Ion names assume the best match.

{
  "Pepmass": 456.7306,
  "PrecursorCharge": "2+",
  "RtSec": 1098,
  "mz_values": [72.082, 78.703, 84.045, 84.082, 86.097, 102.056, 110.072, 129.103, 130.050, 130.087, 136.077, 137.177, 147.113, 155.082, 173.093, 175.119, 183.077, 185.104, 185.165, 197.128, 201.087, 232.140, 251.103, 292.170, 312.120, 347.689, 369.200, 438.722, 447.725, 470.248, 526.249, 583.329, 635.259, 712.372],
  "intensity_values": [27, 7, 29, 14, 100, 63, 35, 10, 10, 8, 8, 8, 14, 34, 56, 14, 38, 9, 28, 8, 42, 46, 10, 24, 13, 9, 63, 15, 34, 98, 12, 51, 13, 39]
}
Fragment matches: 175.119: y1, 232.140: y2, 369.200: y3, 470.248: y4, 583.329: y5, 292.170: y5++, 712.372: y6, 201.087: b2, 347.689: y6-H2O++, 183.077: b2-H2O, 312.120: b3-H2O, 526.249: b5-H2O, 102.056: a1, 173.093: a2, 447.725: parent-H2O++, 84.045: immonium E-H2O, 86.097: immonium L/I, 110.072: immonium H
Best match: EAELTHGR - 99%
Formula: C37H61N13O14; Calculated monoisotopic mass: 911.4461 Da; Precursor mass error: +0.6 ppm; Bonds covered: 6 of 7; Order not fixed by the main ion series: E1-A2

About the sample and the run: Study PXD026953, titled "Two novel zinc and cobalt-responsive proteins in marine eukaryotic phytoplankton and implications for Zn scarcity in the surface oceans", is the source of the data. The peptides come from proteins digested with trypsin. Acquired on Q Exactive.